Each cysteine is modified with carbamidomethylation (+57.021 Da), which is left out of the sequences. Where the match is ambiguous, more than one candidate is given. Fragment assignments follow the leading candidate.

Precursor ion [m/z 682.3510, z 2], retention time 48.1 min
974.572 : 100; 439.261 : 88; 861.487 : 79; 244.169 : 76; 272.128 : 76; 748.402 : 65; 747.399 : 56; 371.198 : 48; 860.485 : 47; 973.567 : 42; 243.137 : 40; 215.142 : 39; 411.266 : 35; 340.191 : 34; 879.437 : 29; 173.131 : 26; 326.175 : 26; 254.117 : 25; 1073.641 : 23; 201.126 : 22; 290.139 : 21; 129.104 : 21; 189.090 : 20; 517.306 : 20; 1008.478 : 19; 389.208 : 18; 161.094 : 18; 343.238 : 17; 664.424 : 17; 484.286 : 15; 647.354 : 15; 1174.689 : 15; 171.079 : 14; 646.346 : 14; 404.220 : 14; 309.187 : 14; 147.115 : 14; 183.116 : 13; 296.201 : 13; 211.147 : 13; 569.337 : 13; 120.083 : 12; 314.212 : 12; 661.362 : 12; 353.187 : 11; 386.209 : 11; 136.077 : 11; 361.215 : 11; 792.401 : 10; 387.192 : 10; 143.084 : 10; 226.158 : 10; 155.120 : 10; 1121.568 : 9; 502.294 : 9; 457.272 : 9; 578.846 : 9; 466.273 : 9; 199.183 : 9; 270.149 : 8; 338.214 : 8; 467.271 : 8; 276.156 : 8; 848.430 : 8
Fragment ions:
129.104	y1-H2O
147.115	y1
215.142	a2
243.137	b2
338.214	b3-H2O
661.362	y6
792.401	y7
879.437	y8
1008.478	y9
1121.568	y10
Possible peptides:
1. ELLESMTDANLK (good, 90%)
Mods: none
Chemical formula: C57H98N14O22S
Monoisotopic mass: 1362.6701 Da
Error: +12.7 ppm
Explained intensity: 13%
Bond coverage: 6 of 11
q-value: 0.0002
Protein match: DNA mismatch repair protein MutS (mutS, A0A1D2LYB1)
Residues: 370-381
Species: Brochothrix thermosphacta
Order not shown by the fragments: E1-L2, T7-L11
Apparently also in the isolation window: TSTVLITELQEK/2 at m/z 681.39, with b2 189.090, b3 290.139, b4 389.208, y3 404.220, b5 502.294, y4 517.306, y5 646.346, y6 747.399, y7 860.485, y8 973.567

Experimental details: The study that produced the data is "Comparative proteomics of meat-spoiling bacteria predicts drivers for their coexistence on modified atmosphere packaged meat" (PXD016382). Recorded for this sample: material: bacterial cells; medium: meat simulation medium; time: exponential growth phase. Protease: trypsin. Instrument and fragmentation method: Q Exactive HF-X, HCD.